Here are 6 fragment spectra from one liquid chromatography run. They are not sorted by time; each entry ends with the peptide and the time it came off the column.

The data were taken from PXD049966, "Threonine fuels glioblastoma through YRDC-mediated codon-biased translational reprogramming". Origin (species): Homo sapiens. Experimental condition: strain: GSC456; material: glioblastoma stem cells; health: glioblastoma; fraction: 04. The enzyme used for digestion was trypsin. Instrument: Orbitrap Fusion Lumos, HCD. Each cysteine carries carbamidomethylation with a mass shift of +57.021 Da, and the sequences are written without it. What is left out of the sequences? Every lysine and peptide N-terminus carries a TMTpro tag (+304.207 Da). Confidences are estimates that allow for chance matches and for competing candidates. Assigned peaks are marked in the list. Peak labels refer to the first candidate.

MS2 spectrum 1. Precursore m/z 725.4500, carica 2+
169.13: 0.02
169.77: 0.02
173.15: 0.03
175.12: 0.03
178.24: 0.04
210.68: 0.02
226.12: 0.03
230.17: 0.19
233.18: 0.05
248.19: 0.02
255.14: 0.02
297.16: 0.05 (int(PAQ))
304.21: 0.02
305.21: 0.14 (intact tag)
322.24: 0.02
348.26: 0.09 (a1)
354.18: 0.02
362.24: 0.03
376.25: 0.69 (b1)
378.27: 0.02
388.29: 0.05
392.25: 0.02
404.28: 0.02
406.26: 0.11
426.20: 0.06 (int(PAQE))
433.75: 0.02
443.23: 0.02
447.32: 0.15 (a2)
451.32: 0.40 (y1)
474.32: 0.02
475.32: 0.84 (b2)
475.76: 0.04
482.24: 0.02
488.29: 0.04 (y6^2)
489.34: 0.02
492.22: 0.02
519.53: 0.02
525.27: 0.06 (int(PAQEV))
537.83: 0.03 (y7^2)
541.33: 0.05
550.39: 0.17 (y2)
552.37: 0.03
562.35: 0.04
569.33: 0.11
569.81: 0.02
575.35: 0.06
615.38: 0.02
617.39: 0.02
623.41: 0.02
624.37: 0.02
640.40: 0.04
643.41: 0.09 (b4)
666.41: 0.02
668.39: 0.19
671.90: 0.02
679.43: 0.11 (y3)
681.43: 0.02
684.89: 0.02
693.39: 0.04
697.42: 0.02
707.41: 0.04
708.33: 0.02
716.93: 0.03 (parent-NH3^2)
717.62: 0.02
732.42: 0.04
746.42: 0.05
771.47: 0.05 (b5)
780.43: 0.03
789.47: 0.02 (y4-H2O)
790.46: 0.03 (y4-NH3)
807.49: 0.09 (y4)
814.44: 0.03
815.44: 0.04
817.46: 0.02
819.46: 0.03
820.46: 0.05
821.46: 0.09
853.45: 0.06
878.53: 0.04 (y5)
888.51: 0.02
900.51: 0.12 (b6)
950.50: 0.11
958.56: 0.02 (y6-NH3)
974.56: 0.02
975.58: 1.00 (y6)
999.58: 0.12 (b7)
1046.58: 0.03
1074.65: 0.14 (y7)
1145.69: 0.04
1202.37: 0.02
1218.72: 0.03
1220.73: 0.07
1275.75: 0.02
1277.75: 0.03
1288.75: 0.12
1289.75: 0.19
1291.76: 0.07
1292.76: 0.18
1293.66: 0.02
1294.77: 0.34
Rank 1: AVPAQEVK
Reliability: almost certain
RT (min): 53.4

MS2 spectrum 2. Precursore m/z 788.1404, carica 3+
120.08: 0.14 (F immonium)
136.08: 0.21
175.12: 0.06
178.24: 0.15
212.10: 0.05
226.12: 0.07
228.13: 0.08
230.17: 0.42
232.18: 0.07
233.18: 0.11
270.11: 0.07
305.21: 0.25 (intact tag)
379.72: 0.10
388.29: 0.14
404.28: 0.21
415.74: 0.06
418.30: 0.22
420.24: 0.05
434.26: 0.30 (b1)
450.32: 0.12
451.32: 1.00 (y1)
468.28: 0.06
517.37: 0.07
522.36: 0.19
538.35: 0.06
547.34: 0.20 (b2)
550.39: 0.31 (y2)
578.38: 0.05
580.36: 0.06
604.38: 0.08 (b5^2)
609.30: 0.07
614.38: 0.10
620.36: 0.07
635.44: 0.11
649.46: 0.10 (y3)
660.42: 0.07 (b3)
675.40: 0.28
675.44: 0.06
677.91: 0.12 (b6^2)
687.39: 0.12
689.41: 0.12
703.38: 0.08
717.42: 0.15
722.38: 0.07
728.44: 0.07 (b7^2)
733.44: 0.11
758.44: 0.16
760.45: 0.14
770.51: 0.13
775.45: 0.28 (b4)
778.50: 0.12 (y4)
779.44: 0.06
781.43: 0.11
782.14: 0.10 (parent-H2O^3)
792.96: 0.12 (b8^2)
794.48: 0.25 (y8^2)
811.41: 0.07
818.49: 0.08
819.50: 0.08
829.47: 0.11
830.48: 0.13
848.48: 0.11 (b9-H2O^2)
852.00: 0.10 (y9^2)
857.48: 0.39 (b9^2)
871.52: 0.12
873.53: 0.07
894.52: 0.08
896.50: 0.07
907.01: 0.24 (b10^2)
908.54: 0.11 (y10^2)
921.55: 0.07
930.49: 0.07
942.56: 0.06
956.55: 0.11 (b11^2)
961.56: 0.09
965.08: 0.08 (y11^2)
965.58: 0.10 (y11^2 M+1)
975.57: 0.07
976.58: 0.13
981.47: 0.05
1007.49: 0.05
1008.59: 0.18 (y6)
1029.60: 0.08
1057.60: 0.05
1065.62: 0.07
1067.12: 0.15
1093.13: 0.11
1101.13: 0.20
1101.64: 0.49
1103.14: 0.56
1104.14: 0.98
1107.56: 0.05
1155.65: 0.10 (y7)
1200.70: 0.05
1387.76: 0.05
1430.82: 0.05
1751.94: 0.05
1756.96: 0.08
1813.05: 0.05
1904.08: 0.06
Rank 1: EILDKFTEEVVK
Reliability: almost certain
RT (min): 110.6

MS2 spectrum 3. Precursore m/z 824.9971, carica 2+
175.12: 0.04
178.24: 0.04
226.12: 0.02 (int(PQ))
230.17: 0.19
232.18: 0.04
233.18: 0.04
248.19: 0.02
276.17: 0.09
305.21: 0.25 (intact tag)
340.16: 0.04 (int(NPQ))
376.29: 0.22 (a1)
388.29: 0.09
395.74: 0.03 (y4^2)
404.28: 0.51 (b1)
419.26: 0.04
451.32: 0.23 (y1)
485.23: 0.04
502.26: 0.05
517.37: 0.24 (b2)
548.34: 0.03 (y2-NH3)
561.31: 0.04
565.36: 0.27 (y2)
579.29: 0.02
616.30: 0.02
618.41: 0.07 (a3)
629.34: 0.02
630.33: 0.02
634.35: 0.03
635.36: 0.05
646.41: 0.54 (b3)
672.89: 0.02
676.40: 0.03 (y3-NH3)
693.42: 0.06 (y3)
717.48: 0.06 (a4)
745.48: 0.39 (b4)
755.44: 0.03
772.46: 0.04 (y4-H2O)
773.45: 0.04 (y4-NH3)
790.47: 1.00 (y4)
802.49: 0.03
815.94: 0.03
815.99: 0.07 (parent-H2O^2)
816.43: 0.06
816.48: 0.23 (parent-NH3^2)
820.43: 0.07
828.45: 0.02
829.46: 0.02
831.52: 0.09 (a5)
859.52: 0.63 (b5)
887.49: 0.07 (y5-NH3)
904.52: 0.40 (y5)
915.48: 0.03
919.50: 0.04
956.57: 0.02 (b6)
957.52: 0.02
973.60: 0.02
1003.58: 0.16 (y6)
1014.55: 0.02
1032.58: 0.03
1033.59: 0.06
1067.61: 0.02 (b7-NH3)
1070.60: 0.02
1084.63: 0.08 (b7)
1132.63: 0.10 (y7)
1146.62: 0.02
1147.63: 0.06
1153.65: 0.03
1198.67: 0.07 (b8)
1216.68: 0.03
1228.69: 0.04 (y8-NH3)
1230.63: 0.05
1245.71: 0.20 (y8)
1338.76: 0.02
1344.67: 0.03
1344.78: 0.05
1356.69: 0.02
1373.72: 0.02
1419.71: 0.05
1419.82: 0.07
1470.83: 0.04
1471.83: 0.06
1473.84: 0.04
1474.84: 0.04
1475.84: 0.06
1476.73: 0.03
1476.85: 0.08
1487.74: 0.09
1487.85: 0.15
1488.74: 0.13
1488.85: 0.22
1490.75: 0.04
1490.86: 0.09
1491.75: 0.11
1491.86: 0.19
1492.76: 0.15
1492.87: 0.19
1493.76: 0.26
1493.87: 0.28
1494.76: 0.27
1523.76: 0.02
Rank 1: VLEVNPQNK
Reliability: almost certain
Likely co-fragmented peptide: NCLQVLNPETR/2 at m/z 824.44, with y1 175.12, y2 276.17, y4 502.26, b2 579.29, y5 616.30, b4 820.43, y7 828.45, b5 919.50, b6 1032.58, b7 1146.62
RT (min): 70.3

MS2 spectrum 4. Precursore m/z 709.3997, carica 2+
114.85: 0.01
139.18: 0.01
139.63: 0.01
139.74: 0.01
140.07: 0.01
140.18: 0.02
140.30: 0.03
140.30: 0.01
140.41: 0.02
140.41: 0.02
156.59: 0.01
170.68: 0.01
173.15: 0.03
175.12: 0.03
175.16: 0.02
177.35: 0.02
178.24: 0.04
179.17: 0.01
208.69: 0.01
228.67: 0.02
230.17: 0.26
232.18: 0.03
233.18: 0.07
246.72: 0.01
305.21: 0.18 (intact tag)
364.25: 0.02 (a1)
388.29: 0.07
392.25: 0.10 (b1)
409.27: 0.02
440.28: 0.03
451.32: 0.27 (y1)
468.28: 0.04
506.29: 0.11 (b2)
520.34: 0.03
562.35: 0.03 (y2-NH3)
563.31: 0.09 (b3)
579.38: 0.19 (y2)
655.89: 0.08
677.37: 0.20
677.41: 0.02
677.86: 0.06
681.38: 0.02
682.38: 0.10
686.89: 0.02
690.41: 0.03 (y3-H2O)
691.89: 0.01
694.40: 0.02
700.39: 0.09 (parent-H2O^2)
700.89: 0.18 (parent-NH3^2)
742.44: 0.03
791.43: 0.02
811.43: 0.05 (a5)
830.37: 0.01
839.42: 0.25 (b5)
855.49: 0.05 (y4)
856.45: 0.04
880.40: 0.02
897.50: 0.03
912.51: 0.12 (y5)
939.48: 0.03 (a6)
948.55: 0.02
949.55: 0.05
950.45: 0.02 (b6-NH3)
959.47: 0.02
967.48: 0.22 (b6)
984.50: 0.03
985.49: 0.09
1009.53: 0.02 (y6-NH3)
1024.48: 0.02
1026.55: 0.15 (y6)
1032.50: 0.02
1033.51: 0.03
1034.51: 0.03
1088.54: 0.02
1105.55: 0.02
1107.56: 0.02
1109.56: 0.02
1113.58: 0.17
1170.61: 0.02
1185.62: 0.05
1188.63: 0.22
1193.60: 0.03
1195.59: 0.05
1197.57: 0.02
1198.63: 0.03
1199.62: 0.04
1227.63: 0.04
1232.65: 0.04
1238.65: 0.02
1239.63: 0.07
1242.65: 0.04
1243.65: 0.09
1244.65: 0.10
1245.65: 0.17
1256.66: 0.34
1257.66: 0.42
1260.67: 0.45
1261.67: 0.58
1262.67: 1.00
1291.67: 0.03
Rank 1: SNGFEQK
Reliability: highly likely
RT (min): 46.3

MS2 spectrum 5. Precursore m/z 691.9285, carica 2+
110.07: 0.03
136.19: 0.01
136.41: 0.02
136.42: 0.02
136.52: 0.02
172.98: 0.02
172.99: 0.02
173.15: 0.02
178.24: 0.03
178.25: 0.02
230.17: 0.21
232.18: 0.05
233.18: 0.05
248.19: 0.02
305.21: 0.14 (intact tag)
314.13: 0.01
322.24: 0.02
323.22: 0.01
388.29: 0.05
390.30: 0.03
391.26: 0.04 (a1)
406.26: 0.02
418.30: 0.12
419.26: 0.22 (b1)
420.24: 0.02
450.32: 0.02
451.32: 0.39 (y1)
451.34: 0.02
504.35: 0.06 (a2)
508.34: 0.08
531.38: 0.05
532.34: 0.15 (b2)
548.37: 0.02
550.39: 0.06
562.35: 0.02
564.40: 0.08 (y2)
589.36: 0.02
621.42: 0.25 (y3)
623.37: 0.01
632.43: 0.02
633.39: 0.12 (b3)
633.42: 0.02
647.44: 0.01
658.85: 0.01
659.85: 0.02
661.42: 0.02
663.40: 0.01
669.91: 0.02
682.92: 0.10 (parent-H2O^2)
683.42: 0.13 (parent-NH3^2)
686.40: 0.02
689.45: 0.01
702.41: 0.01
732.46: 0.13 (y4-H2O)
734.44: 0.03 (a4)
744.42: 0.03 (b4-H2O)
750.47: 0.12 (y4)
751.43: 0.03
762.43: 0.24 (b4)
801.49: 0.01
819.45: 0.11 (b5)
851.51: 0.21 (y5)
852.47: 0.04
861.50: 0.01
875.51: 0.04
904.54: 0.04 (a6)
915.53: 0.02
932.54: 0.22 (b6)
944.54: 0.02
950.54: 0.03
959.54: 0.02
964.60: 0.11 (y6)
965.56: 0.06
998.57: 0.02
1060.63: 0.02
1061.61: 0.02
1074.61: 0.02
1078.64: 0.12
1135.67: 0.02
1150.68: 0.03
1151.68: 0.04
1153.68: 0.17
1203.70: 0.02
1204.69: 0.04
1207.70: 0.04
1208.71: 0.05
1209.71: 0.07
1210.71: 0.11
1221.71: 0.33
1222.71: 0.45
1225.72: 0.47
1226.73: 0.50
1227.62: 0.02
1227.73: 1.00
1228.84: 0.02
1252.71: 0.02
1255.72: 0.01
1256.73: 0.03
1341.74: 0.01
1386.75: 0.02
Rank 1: NLTEGLK
Reliability: highly likely
Likely co-fragmented peptide: ILTGADGK/2 at m/z 691.93, with y2 508.34, b2 531.38, y3 623.37, b3 632.43, b4 689.45, y5 751.43, y6 852.47, b6 875.51, y7 965.56
RT (min): 68.0

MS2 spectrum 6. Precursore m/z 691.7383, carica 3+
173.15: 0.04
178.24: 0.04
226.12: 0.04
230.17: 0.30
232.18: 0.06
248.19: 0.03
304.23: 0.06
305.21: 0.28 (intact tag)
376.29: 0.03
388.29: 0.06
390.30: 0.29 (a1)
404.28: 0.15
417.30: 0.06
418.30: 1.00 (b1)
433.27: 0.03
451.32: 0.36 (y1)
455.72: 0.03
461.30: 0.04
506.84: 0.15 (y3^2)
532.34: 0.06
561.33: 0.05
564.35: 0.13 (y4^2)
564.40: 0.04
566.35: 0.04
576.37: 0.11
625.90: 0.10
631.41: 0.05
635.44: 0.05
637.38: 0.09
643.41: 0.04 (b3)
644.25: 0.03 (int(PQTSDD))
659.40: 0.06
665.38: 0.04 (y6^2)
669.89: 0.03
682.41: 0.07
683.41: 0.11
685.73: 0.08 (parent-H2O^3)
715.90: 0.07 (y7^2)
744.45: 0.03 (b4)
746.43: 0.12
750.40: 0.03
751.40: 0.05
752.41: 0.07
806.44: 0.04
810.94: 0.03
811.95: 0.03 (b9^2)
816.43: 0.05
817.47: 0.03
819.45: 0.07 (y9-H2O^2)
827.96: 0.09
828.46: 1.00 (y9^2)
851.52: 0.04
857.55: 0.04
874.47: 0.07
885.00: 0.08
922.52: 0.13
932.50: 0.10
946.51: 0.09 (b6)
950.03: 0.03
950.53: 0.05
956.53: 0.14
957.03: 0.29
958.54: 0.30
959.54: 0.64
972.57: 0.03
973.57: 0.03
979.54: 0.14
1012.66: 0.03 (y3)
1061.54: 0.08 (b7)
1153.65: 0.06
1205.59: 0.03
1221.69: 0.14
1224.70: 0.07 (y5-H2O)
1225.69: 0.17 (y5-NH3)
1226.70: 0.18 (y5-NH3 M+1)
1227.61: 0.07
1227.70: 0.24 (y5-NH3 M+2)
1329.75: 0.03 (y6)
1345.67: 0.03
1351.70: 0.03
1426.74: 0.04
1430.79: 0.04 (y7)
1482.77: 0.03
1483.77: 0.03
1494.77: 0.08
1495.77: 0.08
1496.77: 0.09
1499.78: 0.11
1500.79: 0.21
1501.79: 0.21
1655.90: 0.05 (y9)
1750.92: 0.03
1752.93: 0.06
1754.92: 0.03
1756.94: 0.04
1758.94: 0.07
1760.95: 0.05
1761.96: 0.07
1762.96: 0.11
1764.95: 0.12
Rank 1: LPQTSDDEKK
Reliability: almost certain
RT (min): 55.4